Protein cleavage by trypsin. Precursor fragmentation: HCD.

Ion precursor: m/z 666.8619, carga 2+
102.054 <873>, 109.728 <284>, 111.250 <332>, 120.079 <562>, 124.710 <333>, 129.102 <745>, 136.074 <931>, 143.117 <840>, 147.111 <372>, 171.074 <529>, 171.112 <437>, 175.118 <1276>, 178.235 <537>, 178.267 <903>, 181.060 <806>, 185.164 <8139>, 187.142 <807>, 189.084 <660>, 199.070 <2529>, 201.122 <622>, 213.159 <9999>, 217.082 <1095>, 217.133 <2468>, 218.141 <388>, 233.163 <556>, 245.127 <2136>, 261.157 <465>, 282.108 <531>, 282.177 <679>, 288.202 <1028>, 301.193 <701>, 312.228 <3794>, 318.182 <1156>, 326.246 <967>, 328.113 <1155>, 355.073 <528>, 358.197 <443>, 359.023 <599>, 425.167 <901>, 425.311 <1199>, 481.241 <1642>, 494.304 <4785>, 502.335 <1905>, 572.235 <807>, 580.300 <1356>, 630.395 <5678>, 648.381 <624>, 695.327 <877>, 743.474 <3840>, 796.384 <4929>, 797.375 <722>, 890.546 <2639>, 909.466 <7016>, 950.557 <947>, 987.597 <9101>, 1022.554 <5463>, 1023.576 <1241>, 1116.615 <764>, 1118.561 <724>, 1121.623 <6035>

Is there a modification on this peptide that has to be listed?
None.

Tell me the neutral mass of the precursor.
It comes to 1331.709 Da, via (m/z − 1.00728) × 2.

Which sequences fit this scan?
ESEPFIQTIIR
Conf.: 99%

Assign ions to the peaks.
a_1+ = 102.054 | Imm-F = 120.079 | y_1+ = 175.118 | a_2+ = 189.084 | b_2-H2O+ = 199.070 | b_2+ = 217.082 | y_2+ = 288.202 | b_3-H2O+ = 328.113 | b_4-H2O+ = 425.167 | y_8++ = 494.304 | y_4+ = 502.335 | b_5-H2O+ = 572.235 | y_5+ = 630.395 | y_6+ = 743.474 | y_7+ = 890.546 | y_8+ = 987.597
Further peaks fit a co-eluting peptide: VIVILTDVYGNK (2+), giving b_2+ = 213.159 | y_2+ = 261.157 | b_3+ = 312.228 | b_4+ = 425.311 | y_4+ = 481.241 | y_7+ = 796.384 | y_8+ = 909.466 | y_9+ = 1022.554 | y_10+ = 1121.623